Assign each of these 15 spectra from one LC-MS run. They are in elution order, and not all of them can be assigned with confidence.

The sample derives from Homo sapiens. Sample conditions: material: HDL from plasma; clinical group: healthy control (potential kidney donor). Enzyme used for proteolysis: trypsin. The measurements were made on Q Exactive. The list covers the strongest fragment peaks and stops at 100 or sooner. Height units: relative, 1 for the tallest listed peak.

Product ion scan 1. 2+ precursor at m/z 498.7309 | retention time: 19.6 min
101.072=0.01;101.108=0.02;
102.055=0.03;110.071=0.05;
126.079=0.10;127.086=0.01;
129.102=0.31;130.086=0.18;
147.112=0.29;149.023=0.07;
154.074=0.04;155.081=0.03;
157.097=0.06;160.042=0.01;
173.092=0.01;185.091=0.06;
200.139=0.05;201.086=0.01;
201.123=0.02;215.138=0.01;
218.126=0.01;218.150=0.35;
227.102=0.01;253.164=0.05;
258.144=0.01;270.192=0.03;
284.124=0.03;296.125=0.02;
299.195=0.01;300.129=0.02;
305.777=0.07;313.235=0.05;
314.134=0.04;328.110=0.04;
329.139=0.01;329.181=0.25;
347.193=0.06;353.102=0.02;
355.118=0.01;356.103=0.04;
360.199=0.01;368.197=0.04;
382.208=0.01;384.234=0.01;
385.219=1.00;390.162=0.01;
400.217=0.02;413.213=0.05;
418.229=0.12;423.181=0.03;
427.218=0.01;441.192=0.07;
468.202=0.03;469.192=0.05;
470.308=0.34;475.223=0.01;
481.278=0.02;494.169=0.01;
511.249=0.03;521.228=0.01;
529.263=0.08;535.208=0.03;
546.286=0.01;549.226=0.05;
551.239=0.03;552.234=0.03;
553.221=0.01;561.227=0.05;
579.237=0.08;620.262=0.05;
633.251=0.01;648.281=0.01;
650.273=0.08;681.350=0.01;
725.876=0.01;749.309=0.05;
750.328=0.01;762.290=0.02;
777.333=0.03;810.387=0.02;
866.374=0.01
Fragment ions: none
Ranked matches: not identified

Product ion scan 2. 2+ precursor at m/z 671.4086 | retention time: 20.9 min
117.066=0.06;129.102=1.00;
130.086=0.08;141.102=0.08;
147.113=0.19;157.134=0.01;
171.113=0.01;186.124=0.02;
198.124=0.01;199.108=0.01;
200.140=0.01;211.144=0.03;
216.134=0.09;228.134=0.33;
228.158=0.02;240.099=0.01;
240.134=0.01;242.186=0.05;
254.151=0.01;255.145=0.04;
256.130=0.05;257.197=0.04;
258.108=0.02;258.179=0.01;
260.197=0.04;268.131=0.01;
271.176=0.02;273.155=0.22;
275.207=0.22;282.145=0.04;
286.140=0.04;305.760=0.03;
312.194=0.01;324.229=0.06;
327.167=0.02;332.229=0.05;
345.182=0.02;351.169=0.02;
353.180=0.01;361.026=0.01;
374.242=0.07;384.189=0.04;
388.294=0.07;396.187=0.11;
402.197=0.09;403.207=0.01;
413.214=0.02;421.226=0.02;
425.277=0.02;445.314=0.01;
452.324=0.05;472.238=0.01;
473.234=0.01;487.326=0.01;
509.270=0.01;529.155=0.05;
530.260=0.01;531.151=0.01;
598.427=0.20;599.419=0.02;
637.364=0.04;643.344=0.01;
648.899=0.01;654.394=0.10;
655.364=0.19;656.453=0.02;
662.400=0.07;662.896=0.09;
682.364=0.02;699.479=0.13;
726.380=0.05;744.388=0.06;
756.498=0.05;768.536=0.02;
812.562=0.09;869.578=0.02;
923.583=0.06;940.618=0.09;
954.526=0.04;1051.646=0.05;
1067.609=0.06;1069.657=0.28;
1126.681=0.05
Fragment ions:
  147.11 y1
  275.21 y2
  388.29 y3
  598.43 y5
  699.48 y6
  812.56 y7
  940.62 y8
  1069.66 y9
  273.16 b2
  402.20 b3
  530.26 b4
  643.34 b5
  744.39 b6
  421.23 b7(2+)
  954.53 b8
  1067.61 b9
  129.10 y1-18
  130.09 y1-17
  257.20 y2-18
  258.18 y2-17
  923.58 y8-17
  1051.65 y9-18
  255.15 b2-18
  256.13 b2-17
  384.19 b3-18
  726.38 b6-18
  662.40 precursor-18(2+)
  662.90 precursor-17(2+)
  171.11 internal TP-28
  199.11 internal TP
  211.14 internal PL
  240.10 internal EQ-18
  242.19 internal IK
  258.11 internal EQ
  312.19 internal LTP
  324.23 internal PLI
  425.28 internal LTPL
  452.32 internal PLIK
  472.24 internal EQLT
Ranked matches: {"SK(cam)EQLTPLIKK": "45%", "(cam)-SKEQLTPLIKK": "30%", "other": "25%"}
Positional isomers that this scan does not fully resolve.

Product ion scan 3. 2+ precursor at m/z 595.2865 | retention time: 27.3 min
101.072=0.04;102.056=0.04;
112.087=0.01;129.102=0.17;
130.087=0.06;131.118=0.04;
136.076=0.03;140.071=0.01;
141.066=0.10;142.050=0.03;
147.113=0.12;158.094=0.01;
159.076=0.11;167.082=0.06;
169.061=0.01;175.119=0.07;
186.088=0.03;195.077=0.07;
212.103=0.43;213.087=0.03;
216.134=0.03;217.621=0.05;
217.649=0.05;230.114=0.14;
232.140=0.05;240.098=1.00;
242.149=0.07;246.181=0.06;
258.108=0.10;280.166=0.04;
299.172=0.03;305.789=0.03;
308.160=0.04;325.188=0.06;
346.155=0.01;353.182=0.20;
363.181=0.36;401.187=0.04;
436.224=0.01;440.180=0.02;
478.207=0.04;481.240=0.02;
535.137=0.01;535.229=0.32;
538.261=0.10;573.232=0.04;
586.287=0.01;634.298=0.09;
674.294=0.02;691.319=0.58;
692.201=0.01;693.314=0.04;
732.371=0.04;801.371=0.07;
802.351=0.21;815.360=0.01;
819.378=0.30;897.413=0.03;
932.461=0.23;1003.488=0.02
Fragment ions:
  175.12 y1
  232.14 y2
  363.18 y3
  478.21 y4
  535.23 y5
  634.30 y6
  691.32 y7
  819.38 y8
  932.46 y9
  258.11 b2
  158.09 y1-17
  346.16 y3-17
  674.29 y7-17
  801.37 y8-18
  802.35 y8-17
  401.19 y8-18(2+)
  240.10 b2-18
  353.18 b3-18
  481.24 b4-18
  538.26 b5-18
  159.08 a1
  230.11 a2
  186.09 internal QG
  242.15 internal LQ
  299.17 internal LQG
  101.07 imm(Q)
  112.09 imm(R-17)
Ranked matches: {"E(cam)ALQGVGDMGR": "65%", "(cam)-EALQGVGDMGR": "10%", "other": "25%"}
Positional isomers that this scan does not fully resolve.

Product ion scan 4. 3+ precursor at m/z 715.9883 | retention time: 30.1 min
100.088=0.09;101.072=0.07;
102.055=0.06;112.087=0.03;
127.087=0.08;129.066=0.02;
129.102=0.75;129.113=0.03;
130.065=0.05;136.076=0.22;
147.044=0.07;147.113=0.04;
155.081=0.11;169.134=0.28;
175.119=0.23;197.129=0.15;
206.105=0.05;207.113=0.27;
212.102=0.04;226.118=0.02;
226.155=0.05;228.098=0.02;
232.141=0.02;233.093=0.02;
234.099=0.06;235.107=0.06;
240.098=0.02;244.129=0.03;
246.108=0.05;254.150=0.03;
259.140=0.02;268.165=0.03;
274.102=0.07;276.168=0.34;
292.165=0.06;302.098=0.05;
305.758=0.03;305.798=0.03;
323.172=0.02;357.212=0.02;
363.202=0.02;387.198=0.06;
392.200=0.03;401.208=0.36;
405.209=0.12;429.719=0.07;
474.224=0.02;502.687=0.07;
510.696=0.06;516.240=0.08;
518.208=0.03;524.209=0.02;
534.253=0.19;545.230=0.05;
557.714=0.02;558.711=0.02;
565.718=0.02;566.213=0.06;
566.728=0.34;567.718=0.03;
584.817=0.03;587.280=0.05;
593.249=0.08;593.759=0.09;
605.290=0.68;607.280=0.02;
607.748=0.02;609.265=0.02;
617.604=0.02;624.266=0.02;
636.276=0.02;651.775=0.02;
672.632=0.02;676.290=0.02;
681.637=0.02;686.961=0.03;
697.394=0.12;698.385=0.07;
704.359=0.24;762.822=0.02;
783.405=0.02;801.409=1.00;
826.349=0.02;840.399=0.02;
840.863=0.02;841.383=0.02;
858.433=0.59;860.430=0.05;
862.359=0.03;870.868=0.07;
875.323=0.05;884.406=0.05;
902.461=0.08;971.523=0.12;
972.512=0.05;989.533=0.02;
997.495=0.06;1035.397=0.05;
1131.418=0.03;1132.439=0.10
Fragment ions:
  175.12 y1
  276.17 y2
  405.21 y3
  534.25 y4
  605.29 y5
  704.36 y6
  801.41 y7
  401.21 y7(2+)
  902.46 y8
  235.11 b2
  363.20 b3
  1131.42 b9
  566.21 b9(2+)
  259.14 y2-17
  387.20 y3-18
  516.24 y4-18
  587.28 y5-18
  783.41 y7-18
  392.20 y7-18(2+)
  762.82 b13-17(2+)
  207.11 a2
  169.13 internal PV-28
  197.13 internal PV
  268.17 internal PVA
  292.17 internal YK
  101.07 imm(Q)
  102.06 imm(E)
  112.09 imm(R-17)
  129.11 imm(R)
  136.08 imm(Y)
Ranked matches: {"AYKSELEEQLTPVAEETR with an iron(III) ion in place of three protons (+52.911 Da); the site is not settled": "90%"}
Species: Homo sapiens

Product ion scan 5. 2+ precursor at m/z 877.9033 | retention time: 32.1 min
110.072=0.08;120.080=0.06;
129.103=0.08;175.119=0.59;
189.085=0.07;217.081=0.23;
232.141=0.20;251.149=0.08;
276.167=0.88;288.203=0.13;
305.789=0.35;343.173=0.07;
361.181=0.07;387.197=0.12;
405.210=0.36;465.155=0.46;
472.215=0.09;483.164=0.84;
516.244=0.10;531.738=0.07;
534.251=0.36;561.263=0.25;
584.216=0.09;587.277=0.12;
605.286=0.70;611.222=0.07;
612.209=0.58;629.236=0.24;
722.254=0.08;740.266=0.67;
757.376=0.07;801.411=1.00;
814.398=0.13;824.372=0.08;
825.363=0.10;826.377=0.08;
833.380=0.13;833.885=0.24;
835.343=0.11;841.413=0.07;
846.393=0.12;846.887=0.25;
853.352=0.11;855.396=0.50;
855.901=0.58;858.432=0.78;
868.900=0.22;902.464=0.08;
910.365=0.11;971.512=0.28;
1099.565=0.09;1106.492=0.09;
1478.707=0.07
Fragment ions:
  175.12 y1
  276.17 y2
  405.21 y3
  534.25 y4
  605.29 y5
  801.41 y7
  902.46 y8
  217.08 b2
  483.16 b4
  612.21 b5
  740.27 b6
  853.35 b7
  387.20 y3-18
  516.24 y4-18
  587.28 y5-18
  465.16 b4-18
  722.25 b6-18
  835.34 b7-18
  189.09 a2
  584.22 a5
  868.90 precursor-18(2+)
Ranked matches: {"SELEEQLTPVAEETR plus an aluminium ion in place of three protons (+23.958 Da), site not determined": "90%"}
Species: Homo sapiens

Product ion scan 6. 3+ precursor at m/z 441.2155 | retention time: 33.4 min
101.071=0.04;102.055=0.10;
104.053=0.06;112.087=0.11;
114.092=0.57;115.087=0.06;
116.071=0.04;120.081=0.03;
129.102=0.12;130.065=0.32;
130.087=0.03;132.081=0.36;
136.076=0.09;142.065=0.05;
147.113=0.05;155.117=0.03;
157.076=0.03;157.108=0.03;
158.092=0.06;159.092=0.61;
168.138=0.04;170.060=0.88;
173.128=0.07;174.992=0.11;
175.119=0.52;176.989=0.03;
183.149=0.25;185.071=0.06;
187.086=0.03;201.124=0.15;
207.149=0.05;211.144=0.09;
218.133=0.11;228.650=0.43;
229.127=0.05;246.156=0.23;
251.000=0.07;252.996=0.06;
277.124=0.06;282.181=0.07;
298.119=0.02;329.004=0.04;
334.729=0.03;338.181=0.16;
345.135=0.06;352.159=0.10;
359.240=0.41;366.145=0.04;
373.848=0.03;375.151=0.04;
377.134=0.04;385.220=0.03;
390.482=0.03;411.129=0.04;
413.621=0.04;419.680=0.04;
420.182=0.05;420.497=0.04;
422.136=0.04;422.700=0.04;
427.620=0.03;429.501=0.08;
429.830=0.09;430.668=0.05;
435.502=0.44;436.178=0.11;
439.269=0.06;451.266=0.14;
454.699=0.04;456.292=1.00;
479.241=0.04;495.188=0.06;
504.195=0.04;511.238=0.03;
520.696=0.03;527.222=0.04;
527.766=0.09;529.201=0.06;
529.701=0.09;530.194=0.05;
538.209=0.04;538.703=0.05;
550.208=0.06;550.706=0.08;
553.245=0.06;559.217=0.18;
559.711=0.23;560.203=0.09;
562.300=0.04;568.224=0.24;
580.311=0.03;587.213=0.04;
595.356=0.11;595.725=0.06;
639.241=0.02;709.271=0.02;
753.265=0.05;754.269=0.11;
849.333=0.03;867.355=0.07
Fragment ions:
  175.12 y1
  246.16 y2
  359.24 y3
  456.29 y4
  228.65 y4(2+)
  753.27 b6
  377.13 b6(2+)
  157.11 y1-18
  158.09 y1-17
  229.13 y2-17
  439.27 y4-17
  282.18 internal PLA
  102.06 imm(E)
  112.09 imm(R-17)
Ranked matches: {"DLKVEDIPLAR with an iron(III) ion in place of three protons (+52.911 Da) (unlocalised)": "90%"}
Species: Homo sapiens

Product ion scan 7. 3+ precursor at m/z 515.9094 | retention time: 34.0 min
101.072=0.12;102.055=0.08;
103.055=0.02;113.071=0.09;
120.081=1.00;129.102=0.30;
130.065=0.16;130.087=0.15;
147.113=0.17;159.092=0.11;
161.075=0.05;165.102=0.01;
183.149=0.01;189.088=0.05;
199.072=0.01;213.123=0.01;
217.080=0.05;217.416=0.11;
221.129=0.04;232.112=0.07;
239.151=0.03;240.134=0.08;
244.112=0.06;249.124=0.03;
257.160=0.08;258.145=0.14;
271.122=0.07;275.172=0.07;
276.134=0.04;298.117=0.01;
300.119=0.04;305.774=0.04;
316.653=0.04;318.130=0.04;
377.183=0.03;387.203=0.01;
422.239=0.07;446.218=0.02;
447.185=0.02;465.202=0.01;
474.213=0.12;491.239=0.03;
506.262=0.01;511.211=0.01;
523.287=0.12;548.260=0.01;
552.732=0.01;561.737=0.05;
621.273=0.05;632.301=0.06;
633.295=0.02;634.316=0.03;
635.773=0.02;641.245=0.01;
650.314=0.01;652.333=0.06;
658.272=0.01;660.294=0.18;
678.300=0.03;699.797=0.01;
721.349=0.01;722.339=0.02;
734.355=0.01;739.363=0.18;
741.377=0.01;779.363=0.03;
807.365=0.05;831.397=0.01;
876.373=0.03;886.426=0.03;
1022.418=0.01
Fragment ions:
  147.11 y1
  275.17 y2
  422.24 y3
  523.29 y4
  652.33 y5
  739.36 y6
  886.43 y7
  474.21 b3
  660.29 b4
  807.37 b5
  129.10 y1-18
  130.09 y1-17
  257.16 y2-18
  258.15 y2-17
  506.26 y4-17
  634.32 y5-18
  721.35 y6-18
  722.34 y6-17
  621.27 y9-17(2+)
  271.12 b2-17
  446.22 a3
  632.30 a4
  779.36 a5
  189.09 internal SE-28
  199.07 internal SE-18
  217.08 internal SE
  221.13 internal TF-28
  249.12 internal TF
  276.13 internal FQ
  300.12 internal SET-18
  318.13 internal SET
  377.18 internal TFQ
  465.20 internal FSET
  101.07 imm(Q)
  102.06 imm(E)
  120.08 imm(F)
  159.09 imm(W)
Ranked matches: {"MRE(cam)WFSETFQK": "35%", "(cam)-MREWFSETFQK": "35%", "other": "30%"}
Positional isomers that this scan does not fully resolve.

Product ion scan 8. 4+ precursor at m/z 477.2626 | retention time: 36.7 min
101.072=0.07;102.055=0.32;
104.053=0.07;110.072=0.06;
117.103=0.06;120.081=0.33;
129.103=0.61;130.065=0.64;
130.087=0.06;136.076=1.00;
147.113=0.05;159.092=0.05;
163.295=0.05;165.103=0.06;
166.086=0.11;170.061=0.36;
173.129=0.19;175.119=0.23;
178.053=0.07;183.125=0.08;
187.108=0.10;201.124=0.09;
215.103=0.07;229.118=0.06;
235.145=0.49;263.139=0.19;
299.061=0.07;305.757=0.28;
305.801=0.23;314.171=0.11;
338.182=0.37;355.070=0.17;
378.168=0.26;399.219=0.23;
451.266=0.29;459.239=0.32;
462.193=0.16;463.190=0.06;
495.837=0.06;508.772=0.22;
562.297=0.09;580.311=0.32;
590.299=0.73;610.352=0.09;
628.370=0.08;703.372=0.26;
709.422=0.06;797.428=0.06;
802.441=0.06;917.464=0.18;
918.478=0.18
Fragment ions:
  175.12 y1
  462.19 y4
  703.37 y6
  802.44 y7
  917.46 y8
  459.24 y8(2+)
  508.77 y9(2+)
  628.37 b6
  610.35 b6-18
  709.42 b7-18
  314.17 internal VDV
  378.17 internal YVD
  136.08 imm(Y)
Ranked matches: {"VKDLATVYVDVLKDS(fo)GR": "85%", "other": "15%"}
Calculated monoisotopic mass: 1905.0207 Da; Error: +0.3 ppm; Species: Homo sapiens

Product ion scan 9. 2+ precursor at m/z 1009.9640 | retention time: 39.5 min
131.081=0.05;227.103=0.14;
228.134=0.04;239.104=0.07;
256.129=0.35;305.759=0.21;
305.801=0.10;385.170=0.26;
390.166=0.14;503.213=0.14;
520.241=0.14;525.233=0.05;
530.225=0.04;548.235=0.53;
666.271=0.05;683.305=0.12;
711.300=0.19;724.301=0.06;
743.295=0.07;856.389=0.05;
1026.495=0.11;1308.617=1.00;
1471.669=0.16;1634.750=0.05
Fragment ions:
  743.30 y5
  856.39 y6
  1026.50 y8
  1308.62 y11
  1471.67 y12
  1634.75 y13
  256.13 b2
  385.17 b3
  548.24 b4
  711.30 b5
  530.23 b4-18
  131.08 a1
  228.13 a2
  520.24 a4
  683.31 a5
  227.10 internal PE
  390.17 internal PEY
Ranked matches: {"(cam)-TPEYYPNAGLIMNYC(cam)R": "40%", "other": "60%"}

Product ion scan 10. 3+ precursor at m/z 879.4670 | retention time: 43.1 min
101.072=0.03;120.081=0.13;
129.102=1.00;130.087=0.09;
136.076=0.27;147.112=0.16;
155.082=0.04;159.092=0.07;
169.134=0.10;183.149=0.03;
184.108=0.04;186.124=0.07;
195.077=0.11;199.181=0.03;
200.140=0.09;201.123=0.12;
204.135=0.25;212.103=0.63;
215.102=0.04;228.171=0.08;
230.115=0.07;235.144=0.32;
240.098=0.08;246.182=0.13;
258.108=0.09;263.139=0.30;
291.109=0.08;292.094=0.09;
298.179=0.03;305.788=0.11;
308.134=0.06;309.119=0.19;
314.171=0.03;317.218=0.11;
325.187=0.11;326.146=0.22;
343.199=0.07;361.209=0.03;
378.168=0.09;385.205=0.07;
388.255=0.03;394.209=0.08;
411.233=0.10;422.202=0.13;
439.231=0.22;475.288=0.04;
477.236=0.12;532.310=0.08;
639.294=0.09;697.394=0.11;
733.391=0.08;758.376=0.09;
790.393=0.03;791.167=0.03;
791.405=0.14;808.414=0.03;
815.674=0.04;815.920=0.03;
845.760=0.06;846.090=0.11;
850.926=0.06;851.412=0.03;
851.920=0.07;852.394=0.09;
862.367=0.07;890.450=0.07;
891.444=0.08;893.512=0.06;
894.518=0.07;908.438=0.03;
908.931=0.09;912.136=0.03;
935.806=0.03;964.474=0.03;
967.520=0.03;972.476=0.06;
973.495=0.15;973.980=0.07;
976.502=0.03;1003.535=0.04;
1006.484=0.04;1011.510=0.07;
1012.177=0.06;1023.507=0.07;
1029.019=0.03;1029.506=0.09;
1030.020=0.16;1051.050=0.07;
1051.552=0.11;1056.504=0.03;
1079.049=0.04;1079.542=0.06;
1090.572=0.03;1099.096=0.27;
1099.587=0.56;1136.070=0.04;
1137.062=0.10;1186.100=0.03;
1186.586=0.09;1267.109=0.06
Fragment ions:
  147.11 y1
  246.18 y2
  361.21 y3
  790.39 y7
  891.44 y8
  1051.05 y19(2+)
  1099.59 y20(2+)
  212.10 b2
  326.15 b3
  439.23 b4
  967.52 b18(2+)
  129.10 y1-18
  130.09 y1-17
  228.17 y2-18
  343.20 y3-18
  1090.57 y20-18(2+)
  195.08 b2-17
  308.13 b3-18
  309.12 b3-17
  422.20 b4-17
  808.41 b15-17(2+)
  184.11 a2
  411.23 a4
  325.19 internal PNL
  1051.55 y19(2+) 13C
Ranked matches: {"NPNLPPETVDSLKNILTSNN(deam)IDVK": "35%", "NPNLPPETVDSLKNILTSN(deam)NIDVK": "35%", "NPNLPPETVDSLKN(deam)ILTSNNIDVK": "15%", "other": "15%"}
Positional isomers that this scan does not fully resolve.
Species: Homo sapiens

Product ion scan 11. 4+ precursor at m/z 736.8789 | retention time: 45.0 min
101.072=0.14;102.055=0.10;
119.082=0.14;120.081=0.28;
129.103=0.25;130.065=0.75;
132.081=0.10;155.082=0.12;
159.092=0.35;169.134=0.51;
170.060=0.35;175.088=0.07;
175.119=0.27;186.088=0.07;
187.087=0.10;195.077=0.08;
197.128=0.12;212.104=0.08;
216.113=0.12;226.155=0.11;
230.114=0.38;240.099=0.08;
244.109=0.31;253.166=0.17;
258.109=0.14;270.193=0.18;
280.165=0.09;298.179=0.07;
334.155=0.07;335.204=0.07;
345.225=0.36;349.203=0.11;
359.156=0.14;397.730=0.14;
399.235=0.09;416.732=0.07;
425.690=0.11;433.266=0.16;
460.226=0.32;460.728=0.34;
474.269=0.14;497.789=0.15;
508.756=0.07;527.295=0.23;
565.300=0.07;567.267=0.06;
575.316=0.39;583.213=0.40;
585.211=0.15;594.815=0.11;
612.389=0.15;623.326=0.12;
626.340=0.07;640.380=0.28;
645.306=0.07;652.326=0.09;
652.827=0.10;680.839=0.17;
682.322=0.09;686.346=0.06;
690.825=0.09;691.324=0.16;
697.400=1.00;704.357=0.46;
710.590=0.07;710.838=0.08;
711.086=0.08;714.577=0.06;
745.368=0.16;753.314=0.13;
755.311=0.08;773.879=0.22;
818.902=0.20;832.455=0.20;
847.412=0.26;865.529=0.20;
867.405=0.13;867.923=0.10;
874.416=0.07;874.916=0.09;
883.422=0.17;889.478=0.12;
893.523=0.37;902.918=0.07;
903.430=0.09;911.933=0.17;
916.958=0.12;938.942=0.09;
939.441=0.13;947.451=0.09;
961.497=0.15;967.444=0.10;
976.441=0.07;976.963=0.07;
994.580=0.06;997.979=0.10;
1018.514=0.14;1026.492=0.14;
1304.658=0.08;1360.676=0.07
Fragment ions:
  175.12 y1
  345.23 y3
  474.27 y4
  575.32 y5
  704.36 y6
  832.46 y7
  416.73 y7(2+)
  1018.51 y8
  623.33 y10(2+)
  1360.68 y11
  680.84 y11(2+)
  773.88 y12(2+)
  847.41 y13(2+)
  911.93 y14(2+)
  1026.49 y16(2+)
  270.19 b2
  399.24 b3
  527.30 b4
  640.38 b5
  697.40 b6
  349.20 b6(2+)
  397.73 b7(2+)
  893.52 b8
  497.79 b9(2+)
  626.34 b11(2+)
  686.35 y6-18
  903.43 y14-17(2+)
  967.44 y15-17(2+)
  253.17 b2-17
  865.53 a8
  155.08 internal GP
  169.13 internal PV-28
  197.13 internal PV
  212.10 internal TQ-18
  230.11 internal TQ
  240.10 internal EQ-18
  258.11 internal EQ
  334.16 internal FW
  359.16 internal TQE
  101.07 imm(Q)
  102.06 imm(E)
  120.08 imm(F)
  159.09 imm(W)
Ranked matches: {"LREQLGPVTQEFWDNLE(cam)KETEGLR": "35%", "LREQLGPVTQEFWD(cam)NLEKETEGLR": "30%", "LREQLGPVTQEFWDNLEK(cam)ETEGLR": "5%", "other": "30%"}
Positional isomers that this scan does not fully resolve.

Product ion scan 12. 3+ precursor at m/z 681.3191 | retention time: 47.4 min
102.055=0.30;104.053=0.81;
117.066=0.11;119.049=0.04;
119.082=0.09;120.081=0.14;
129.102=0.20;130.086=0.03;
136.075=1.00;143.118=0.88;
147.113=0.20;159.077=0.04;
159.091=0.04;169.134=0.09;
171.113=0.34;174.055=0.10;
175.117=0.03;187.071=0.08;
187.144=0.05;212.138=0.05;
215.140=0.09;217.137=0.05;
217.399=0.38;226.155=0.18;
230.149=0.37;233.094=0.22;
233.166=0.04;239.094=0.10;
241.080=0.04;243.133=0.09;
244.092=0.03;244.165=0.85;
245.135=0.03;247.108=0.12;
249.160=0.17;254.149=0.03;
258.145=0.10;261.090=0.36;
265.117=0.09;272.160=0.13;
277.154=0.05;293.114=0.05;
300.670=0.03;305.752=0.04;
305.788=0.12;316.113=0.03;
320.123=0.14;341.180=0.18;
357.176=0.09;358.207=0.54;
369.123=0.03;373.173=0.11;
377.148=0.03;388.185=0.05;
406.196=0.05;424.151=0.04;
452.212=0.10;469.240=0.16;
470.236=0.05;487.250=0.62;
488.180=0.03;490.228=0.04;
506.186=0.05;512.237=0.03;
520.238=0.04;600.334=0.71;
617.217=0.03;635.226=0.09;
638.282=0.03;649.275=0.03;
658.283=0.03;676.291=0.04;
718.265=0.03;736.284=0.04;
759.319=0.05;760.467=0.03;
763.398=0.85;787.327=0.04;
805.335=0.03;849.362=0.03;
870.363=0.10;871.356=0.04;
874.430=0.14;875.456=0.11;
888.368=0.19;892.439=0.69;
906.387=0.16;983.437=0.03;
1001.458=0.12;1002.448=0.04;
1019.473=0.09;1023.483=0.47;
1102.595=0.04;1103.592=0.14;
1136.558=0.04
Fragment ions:
  147.11 y1
  244.17 y2
  358.21 y3
  487.25 y4
  600.33 y5
  300.67 y5(2+)
  763.40 y6
  892.44 y7
  1023.48 y8
  1136.56 y9
  171.11 b2
  272.16 b3
  490.23 b4
  676.29 b6
  805.34 b7
  906.39 b8
  1019.47 b9
  129.10 y1-18
  130.09 y1-17
  226.16 y2-18
  341.18 y3-17
  469.24 y4-18
  874.43 y7-18
  254.15 b3-18
  658.28 b6-18
  787.33 b7-18
  888.37 b8-18
  1001.46 b9-18
  143.12 a2
  159.08 internal GE-28
  187.07 internal GE
  187.14 internal IT-28
  215.14 internal IT
  233.09 internal ME-28
  243.13 internal LE
  244.09 internal EN
  249.16 internal YL-28
  261.09 internal ME
  265.12 internal EY-28
  277.15 internal YL
  293.11 internal EY
  316.11 internal GEE
  320.12 internal TW(diox)
  357.18 internal LEN
  377.15 internal TW(diox)G
  388.19 internal EYL-18
  406.20 internal EYL
  424.15 internal MEY
  506.19 internal TW(diox)GE
  520.24 internal YLEN
  102.06 imm(E)
  104.05 imm(M)
  136.08 imm(Y)
  159.09 imm(W)
Ranked matches: {"GITW(diox)GEETLMEYLENPK": "90%"}
Calculated monoisotopic mass: 2040.9350 Da; Error: +0.2 ppm; Species: Bos taurus

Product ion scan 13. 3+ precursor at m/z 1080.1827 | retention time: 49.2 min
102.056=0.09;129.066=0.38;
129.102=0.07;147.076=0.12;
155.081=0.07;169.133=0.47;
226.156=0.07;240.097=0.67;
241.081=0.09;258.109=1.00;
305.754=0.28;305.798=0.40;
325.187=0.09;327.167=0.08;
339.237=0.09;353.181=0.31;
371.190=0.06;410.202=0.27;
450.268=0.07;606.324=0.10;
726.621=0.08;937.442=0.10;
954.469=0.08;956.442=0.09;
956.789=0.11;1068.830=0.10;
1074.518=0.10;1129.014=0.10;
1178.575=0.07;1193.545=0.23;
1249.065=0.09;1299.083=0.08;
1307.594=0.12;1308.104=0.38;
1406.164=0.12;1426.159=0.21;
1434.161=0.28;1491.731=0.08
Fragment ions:
  1178.58 y10
  954.47 y16(2+)
  1129.01 y18(2+)
  1193.55 y19(2+)
  1308.10 y21(2+)
  1406.16 y23(2+)
  956.79 y24(3+)
  258.11 b2
  371.19 b3
  129.10 y1-18
  1249.07 y20-17(2+)
  1299.08 y21-18(2+)
  1426.16 y24-17(2+)
  240.10 b2-18
  241.08 b2-17
  353.18 b3-18
  410.20 b4-18
  606.32 b6-18
  102.06 a1
  1074.52 precursor-17(3+)
  155.08 internal GP
Ranked matches: {"EQLGPVTQEFW(ox)DN(deam)LEKETEGLRQEMSK": "45%", "EQLGPVTQEFWDN(deam)LEKETEGLRQEM(ox)SK": "25%", "EQLGPVTQEFWDNLEKETEGLRQ(deam)EM(ox)SK": "10%", "other": "20%"}
Positional isomers that this scan does not fully resolve.

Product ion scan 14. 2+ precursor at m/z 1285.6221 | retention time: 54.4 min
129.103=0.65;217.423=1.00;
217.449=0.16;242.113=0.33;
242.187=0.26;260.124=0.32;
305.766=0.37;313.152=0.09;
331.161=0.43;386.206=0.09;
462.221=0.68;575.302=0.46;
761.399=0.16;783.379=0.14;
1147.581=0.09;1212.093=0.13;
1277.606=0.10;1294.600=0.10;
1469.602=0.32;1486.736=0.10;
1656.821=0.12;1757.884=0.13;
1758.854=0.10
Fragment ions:
  462.22 y4
  575.30 y5
  761.40 y7
  1486.74 y13
  1656.82 y15
  1757.88 y16
  260.12 b3
  331.16 b4
  1469.60 b14
  1147.58 b22(2+)
  1212.09 b23(2+)
  242.11 b3-18
  313.15 b4-18
  242.19 internal LK
Ranked matches: {"STAAMSTYTGIFTDQVLSVLKGEE with a sodium ion in place of a proton (+21.982 Da); the site is not settled": "40%", "other": "60%"}

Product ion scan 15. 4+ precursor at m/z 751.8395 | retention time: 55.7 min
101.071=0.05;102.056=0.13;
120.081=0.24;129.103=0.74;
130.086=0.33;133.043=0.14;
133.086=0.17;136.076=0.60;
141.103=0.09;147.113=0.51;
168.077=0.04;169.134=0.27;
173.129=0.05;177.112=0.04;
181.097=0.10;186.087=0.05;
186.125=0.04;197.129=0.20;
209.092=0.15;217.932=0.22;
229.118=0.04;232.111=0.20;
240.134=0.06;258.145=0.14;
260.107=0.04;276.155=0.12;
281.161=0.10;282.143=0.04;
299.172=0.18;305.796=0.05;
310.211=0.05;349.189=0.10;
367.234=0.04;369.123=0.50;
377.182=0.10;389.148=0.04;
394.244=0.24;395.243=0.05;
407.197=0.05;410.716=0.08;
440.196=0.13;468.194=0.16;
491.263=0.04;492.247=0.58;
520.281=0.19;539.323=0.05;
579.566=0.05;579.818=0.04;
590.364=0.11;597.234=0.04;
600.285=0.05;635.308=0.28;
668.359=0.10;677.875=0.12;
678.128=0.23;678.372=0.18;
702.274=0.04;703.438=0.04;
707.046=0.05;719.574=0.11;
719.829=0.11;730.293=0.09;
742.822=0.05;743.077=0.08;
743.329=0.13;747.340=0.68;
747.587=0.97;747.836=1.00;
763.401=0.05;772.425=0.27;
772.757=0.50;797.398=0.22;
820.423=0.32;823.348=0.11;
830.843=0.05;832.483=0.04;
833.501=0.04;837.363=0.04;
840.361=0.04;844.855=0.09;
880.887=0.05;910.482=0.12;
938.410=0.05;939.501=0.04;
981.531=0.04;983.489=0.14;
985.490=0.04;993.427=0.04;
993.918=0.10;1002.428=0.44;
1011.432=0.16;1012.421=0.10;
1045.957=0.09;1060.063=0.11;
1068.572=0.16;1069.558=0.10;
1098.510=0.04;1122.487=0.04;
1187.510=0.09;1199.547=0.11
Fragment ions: none
Ranked matches: none found